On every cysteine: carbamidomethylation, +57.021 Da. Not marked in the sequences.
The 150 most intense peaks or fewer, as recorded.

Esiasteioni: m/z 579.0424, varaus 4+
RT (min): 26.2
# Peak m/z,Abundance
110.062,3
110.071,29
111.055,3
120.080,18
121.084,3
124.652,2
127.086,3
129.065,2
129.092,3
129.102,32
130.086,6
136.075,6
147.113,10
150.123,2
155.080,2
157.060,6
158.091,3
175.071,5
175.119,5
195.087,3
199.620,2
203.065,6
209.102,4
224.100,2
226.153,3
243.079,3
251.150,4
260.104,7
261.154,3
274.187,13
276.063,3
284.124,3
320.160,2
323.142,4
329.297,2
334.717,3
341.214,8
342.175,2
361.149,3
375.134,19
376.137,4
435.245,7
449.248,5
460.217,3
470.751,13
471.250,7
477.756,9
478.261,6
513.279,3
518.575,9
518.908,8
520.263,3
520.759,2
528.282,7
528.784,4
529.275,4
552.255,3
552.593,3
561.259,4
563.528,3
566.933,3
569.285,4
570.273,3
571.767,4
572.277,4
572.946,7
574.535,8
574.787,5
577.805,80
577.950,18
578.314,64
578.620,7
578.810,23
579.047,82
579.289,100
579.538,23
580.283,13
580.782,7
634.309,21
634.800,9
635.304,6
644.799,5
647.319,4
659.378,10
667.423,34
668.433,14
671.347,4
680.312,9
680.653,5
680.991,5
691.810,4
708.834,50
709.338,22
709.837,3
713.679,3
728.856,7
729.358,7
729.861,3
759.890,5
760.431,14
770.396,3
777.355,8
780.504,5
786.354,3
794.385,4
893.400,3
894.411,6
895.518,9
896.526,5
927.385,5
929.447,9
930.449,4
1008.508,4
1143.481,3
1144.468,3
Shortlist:
#1 IRIFETHGAEPCRASQGEVR (confidence 0.90)
Precursor mass error: -1.7 ppm
Matched intensity: 24%
Bond coverage: 7 of 19
From protein: Erythrocyte membrane protein band 4.1 like 1 (Epb41l1, E9PV14)
Protein's organism: Mus musculus
Stretches of unproven order: I1-E5, E10-E18
Peak annotations:
175.12,y1
274.19,y2
644.80,y11++
680.31,y12++
708.83,y13++
777.36,y14++
518.58,y14+++
552.26,y15+++
659.38,b5
760.43,b6
449.25,b7++
477.76,b8++
513.28,b9++
713.68,b19+++
158.09,y1-NH3
729.36,y7-NH3
571.77,y10-NH3++
127.09,b2-NH3++
1008.51,b9-NH3
569.29,b10-NH3++
574.54,precursor-H2O++++
574.79,precursor-NH3++++
110.07,immonium H
120.08,immonium F
121.08,immonium F isotope
478.26,b8++ isotope
518.91,y14+++ isotope
552.59,y15+++ isotope
709.34,y13++ isotope
709.84,y13++ 2nd isotope

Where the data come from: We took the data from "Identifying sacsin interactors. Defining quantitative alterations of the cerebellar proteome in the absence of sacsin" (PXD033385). The study covers Homo sapiens and Mus musculus. Experimental condition: strain: C57BL/6; material: cerebellum; genotype: wild type; extract: whole tissue lysate (8 M urea); method: Orbitrap Exploris 480. enzyme=trypsin. Fragment ions were generated by HCD.